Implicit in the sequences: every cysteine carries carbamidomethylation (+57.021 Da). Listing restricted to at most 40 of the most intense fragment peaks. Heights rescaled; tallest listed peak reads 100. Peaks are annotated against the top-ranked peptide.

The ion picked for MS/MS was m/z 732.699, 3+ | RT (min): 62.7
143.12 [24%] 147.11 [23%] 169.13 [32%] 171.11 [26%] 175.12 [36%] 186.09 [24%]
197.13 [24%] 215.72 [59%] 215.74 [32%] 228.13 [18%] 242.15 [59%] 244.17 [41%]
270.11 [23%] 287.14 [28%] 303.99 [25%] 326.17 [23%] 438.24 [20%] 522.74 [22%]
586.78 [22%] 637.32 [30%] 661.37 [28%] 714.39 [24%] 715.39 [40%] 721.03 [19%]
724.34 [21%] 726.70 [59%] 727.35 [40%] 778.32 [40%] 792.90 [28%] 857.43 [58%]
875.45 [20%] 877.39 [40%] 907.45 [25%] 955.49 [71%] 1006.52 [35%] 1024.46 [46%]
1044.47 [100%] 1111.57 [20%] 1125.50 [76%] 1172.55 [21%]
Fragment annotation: 147.11: y1 | 244.17: y2 | 1044.47: y10 | 522.74: y10(2+) | 586.78: y11(2+) | 792.90: y15(2+) | 857.43: y16(2+) | 955.49: y18(2+) | 637.32: y18(3+) | 186.09: b2 | 287.14: b3 | 727.35: y14-18(2+) | 270.11: b3-17 | 907.45: b9-18 | 1006.52: b10-18 | 726.70: precursor-18(3+) | 169.13: int. PV-28 | 197.13: int. PV | 326.17: int. PVE
Best hit: QGTPVEIEAVKPVDMGGDEPK, probability 90%
Molecular formula: C94H154N24O34S
Explained intensity: 50%
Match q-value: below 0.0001
Protein: Nuclear autoantigenic sperm protein (NASP, Q2T9P4)
Location: 286-306
Organism: Bos taurus
Precursor neutral mass: 2195.075 Da
Probable co-eluting peptide: GLAVTFVSDENDAK (2+), giving 171.11: b2 | 242.15: b3 | 877.39: y8 | 1024.46: y9 | 1125.50: y10

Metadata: Sample from Bos taurus. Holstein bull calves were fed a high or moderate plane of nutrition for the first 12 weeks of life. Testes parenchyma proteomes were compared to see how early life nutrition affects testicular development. Sample conditions: material: testes parenchyma. Protease for the digest: trypsin. Acquisition details: instrument Q Exactive, fragmentation HCD.